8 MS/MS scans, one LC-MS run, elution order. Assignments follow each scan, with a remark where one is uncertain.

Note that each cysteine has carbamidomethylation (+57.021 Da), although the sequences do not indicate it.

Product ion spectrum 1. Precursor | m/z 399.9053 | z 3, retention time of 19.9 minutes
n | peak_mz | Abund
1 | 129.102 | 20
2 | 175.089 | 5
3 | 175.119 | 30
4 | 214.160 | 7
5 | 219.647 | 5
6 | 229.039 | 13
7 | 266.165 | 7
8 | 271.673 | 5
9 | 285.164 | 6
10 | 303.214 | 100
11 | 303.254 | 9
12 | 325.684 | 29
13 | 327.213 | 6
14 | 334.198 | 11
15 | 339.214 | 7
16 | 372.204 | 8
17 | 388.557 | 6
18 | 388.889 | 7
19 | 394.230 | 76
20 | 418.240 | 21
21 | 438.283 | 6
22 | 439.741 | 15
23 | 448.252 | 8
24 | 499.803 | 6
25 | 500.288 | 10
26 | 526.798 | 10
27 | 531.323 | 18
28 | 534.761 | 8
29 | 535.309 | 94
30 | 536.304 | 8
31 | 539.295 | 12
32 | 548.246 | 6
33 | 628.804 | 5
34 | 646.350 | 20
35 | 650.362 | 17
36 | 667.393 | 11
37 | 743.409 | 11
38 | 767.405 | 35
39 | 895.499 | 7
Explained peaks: 175.12 y1 +R, 303.21 y2 +K, 418.24 y3 +D, 531.32 y4 +L, 266.17 y4++, 646.35 y5 +D, 743.41 y6 +P, 372.20 y6++, 535.31 y9++ +ARV, 667.39 b6, 334.20 b6++, 895.50 b8 +LD, 448.25 b8++, 526.80 y9-NH3++, 339.21 b3-NH3, 438.28 b4-NH3, 219.65 b4-NH3++, 650.36 b6-NH3, 325.68 b6-NH3++, 439.74 b8-NH3++, 394.23 prec-NH3+++, 327.21 internal ARV
Peptide candidates:
#1 KARVPDLDKR (99%)
Precursor mass error: -4.1 ppm; Bonds covered: 7 of 9

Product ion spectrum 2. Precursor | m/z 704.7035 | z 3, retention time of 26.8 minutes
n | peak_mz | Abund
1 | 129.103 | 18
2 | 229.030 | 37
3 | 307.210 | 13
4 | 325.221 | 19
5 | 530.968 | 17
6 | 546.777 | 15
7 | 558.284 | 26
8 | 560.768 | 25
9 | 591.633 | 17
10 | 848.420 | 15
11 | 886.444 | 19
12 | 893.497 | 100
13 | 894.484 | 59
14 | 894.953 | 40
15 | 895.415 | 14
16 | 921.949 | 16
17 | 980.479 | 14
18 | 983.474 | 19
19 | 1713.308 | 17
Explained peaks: 893.50 y8, 325.22 b3 +KPV, 983.47 b11, 560.77 b12++ +H, 307.21 b3-H2O, 895.42 b10-NH3
Peptide candidates:
#1 KPVPSSSGGDAHVPHGSQVIR (60%)

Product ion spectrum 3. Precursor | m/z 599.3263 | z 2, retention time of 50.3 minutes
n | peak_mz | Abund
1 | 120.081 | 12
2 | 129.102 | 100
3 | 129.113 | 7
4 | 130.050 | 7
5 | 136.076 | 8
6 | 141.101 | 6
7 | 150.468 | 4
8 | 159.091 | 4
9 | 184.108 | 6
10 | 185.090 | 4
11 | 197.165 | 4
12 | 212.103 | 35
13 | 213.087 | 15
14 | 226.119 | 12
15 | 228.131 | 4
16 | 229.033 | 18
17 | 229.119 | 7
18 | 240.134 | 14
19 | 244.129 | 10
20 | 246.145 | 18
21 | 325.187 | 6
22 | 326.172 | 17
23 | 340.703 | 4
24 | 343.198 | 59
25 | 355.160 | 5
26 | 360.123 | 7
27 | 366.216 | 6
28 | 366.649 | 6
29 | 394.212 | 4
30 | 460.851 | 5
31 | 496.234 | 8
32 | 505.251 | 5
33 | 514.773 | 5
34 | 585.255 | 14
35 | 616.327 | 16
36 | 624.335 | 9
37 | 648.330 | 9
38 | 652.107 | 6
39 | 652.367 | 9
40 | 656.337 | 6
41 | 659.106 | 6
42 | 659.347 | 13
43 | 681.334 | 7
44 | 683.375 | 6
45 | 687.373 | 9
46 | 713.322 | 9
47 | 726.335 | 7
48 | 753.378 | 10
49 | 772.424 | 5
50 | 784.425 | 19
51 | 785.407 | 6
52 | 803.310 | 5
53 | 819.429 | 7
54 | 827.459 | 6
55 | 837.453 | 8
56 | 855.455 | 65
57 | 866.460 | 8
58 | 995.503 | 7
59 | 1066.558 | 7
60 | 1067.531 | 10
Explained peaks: 246.15 y2 +NL, 343.20 y3 +P, 616.33 b6, 784.43 b8 +PA, 855.46 b9 +A, 1066.56 b11 +PN, 229.12 y2-NH3, 325.19 y3-H2O, 326.17 y3-NH3, 837.45 b9-H2O, 827.46 a9, 240.13 internal PAA, 355.16 internal DPAA
Peptide candidates:
#1 KALSTDPAAPNL (90%)
Precursor mass error: -1.7 ppm; Bonds covered: 5 of 11

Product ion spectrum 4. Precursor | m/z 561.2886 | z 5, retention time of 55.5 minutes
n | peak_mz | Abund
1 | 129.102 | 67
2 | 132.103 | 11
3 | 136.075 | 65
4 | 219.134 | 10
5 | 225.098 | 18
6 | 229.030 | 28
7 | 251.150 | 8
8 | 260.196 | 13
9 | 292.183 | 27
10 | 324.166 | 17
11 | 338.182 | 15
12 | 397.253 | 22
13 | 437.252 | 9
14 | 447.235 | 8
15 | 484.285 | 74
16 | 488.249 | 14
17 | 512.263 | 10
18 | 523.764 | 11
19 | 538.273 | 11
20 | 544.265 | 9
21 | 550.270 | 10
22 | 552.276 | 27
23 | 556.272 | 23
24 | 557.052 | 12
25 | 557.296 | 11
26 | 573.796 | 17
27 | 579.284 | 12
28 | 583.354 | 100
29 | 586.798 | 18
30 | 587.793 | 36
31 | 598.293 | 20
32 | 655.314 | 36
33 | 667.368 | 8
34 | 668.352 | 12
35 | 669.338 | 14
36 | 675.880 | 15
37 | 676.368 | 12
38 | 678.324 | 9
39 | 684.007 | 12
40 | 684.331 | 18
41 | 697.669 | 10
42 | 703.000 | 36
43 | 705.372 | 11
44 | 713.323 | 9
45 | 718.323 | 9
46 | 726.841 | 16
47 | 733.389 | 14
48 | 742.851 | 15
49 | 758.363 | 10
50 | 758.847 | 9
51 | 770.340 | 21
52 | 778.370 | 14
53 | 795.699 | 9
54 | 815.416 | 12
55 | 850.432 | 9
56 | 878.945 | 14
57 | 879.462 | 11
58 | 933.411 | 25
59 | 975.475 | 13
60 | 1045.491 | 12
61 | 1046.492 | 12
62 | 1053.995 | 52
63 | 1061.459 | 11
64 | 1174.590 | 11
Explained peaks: 260.20 y2 +LK, 397.25 y3 +H, 484.29 y4 +S, 583.35 y5 +V, 292.18 y5++, 675.88 y13++, 733.39 y14++ +D, 850.43 y16++ +AY, 878.95 y17++ +G, 975.48 b8, 488.25 b8++, 523.76 b9++ +A, 552.28 b10++ +G, 1174.59 b11 +A, 587.79 b11++, 669.34 b12++ +Y, 726.84 b13++ +D, 1054.00 b20++, 703.00 b20+++, 129.10 y1-H2O, 667.37 y13-NH3++, 579.28 b11-NH3++, 718.32 b13-NH3++, 1045.49 b20-NH3++, 225.10 internal SH, 251.15 internal HL, 324.17 internal VSH, 338.18 internal SHL, 437.25 internal IVSH, 598.29 internal PRTADG, 136.08 Imm-Y
Peptide candidates:
#1 KIFRDGEEAGAYDGPRTADGIVSHLK (90%)
Precursor mass error: -1.1 ppm; Bonds covered: 11 of 25

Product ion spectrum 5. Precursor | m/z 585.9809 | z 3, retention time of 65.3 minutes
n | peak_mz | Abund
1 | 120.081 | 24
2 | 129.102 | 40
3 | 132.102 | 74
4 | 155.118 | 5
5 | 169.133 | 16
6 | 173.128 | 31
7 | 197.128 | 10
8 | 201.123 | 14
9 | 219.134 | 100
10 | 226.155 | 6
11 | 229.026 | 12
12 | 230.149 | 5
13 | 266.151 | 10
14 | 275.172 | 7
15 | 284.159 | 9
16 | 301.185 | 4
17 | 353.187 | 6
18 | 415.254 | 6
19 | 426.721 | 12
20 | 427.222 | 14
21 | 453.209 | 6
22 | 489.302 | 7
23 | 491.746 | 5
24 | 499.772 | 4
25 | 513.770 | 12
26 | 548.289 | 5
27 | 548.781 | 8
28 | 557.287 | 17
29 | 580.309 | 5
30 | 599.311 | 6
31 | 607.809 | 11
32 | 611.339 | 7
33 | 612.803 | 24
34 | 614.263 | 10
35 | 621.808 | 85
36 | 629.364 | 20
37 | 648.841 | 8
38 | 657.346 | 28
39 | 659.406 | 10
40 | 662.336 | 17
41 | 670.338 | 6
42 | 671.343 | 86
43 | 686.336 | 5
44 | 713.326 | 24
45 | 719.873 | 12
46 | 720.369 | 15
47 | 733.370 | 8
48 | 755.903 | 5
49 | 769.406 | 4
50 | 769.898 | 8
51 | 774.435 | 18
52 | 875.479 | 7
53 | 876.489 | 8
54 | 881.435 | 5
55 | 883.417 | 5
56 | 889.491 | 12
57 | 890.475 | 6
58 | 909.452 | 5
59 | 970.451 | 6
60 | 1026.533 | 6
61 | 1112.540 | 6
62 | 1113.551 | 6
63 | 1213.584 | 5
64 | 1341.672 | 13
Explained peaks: 132.10 y1 +L, 219.13 y2 +S, 415.25 y4 +PV, 230.15 b2 +KT, 301.19 b3 +A, 629.36 b7, 889.49 b9 +PY, 1026.53 b10 +H, 513.77 b10++, 1113.55 b11 +S, 557.29 b11++, 621.81 b12++ +E, 1341.67 b13 +V, 671.34 b13++, 719.87 b14++ +P, 769.41 b15++ +V, 201.12 y2-H2O, 284.16 b3-NH3, 611.34 b7-H2O, 548.29 b11-H2O++, 548.78 b11-NH3++, 612.80 b12-H2O++, 662.34 b13-H2O++, 580.31 prec-NH3+++, 169.13 internal VP-CO, 197.13 internal VP, 453.21 internal HSEV, 713.33 internal PYHSEV, 720.37 b14++ isotope
Peptide candidates:
#1 KTAASGIPYHSEVPVSL (99%)
Precursor mass error: +0.3 ppm; Bonds covered: 11 of 16

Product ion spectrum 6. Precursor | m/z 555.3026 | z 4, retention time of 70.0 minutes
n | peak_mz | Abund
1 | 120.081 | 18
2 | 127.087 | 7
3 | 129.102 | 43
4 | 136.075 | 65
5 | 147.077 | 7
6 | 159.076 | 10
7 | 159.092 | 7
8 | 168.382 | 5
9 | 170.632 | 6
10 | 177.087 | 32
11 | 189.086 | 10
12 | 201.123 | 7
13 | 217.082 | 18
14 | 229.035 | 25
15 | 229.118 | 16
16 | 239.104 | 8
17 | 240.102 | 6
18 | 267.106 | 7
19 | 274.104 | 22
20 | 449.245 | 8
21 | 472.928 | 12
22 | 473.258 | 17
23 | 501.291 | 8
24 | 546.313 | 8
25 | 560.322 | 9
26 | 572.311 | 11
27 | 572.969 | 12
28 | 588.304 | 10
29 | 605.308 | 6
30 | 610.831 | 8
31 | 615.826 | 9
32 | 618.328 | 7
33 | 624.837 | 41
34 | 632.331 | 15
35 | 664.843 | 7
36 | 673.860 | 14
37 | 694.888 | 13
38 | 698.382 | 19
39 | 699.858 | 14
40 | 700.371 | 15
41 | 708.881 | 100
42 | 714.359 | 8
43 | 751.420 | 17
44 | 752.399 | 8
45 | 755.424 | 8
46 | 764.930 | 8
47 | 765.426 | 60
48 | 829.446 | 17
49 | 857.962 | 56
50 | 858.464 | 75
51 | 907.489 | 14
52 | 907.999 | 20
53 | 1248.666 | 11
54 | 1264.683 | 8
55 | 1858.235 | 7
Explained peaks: 177.09 y2 +TG, 560.32 b10++, 1248.67 b11 +E, 624.84 b11++, 449.25 b12+++ +P, 708.88 b13++ +A, 472.93 b13+++, 765.43 b14++ +I, 829.45 b15++ +Q, 857.96 b16++ +G, 572.31 b16+++, 907.49 b17++ +V, 159.08 y2-H2O, 274.10 y3-H2O, 615.83 b11-H2O++, 664.84 b12-NH3++, 700.37 b13-NH3++, 189.09 internal DT-CO, 201.12 internal LD-CO, 217.08 internal DT, 229.12 internal LD, 267.11 internal HE, 473.26 b13+++ isotope, 858.46 b16++ isotope
Peptide candidates:
#1 KRLEAELAAHEPAIQGVLDTG (90%)
Precursor mass error: +2.7 ppm; Bonds covered: 9 of 20

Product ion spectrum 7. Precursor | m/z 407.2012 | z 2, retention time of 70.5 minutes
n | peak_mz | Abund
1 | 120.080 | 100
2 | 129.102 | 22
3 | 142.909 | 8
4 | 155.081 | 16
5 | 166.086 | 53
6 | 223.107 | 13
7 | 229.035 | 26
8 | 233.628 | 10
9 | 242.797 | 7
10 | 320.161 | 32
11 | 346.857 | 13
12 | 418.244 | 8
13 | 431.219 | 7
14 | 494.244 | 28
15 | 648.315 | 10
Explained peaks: 166.09 y1 +F, 223.11 y2 +G, 320.16 y3 +P, 494.24 b4, 648.32 b6 +PG, 155.08 internal PG, 120.08 Imm-F
Peptide candidates:
#1 KFSMPGF (95%)
Precursor mass error: -1.5 ppm; Bonds covered: 3 of 6

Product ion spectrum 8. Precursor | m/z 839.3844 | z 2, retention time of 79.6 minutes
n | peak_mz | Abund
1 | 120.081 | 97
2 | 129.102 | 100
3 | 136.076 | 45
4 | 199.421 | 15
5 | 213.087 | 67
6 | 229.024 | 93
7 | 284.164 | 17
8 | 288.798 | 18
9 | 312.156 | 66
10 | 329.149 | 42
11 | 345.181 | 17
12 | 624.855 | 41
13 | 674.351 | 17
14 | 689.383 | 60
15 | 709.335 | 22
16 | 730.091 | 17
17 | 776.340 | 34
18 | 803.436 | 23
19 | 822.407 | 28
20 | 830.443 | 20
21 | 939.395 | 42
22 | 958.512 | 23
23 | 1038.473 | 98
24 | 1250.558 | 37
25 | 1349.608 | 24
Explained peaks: 329.15 y2 +FY, 345.18 b3 +KES, 776.34 b7, 939.40 b8 +Y, 1038.47 b9 +V, 1250.56 b11 +PD, 1349.61 b12 +V, 213.09 internal PD, 312.16 internal VPD, 120.08 Imm-F, 136.08 Imm-Y
Peptide candidates:
#1 KESSSEQYVPDVFY (90%)
Precursor mass error: -1.6 ppm; Bonds covered: 6 of 13

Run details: In terms of species, the sample is from Homo sapiens. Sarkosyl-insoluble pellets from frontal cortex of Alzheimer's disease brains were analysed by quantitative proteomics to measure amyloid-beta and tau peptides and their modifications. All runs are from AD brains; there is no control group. Recorded for this sample: material: frontal cortex; clinical group: Alzheimer's disease. Proteins were proteolysed with Lys-N. MS2 spectra: HCD, acquired on Orbitrap Eclipse.